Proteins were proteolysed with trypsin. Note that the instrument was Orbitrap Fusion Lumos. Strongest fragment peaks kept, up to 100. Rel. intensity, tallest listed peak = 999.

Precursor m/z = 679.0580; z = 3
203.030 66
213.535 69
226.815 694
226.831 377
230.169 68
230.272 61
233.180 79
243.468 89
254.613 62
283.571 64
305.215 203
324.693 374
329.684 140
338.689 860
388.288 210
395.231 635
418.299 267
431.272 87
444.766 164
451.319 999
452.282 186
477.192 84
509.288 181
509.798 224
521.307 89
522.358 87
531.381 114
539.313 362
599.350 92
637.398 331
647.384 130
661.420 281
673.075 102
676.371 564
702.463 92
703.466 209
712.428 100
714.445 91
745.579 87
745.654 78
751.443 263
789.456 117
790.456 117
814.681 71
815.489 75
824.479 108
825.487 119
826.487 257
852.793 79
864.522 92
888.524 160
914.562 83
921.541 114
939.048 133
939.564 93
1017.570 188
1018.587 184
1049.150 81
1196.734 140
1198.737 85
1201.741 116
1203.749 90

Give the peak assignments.
305.215  intact tag
329.684  b3-H2O++
338.689  b3++
395.231  b4++
444.766  b5++
451.319  y1+
452.282  b1+
509.288  b6++
509.798  y6++
521.307  b2-H2O+
539.313  b2+
637.398  y2+
676.371  b3+
751.443  y3+
789.456  b4+
790.456  b4+ M+1
864.522  y4+
888.524  b5+
921.541  y5+
1017.570  b6+

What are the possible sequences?
(+304.21)-FSHLVEPGLNWK(+304.21)
Confidence: 0.99
Alternative assignments: -

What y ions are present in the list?
y1, y2, y3, y4, y5 and y6.

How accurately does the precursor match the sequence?
The expected m/z is 679.0589, making the error -1.3 ppm.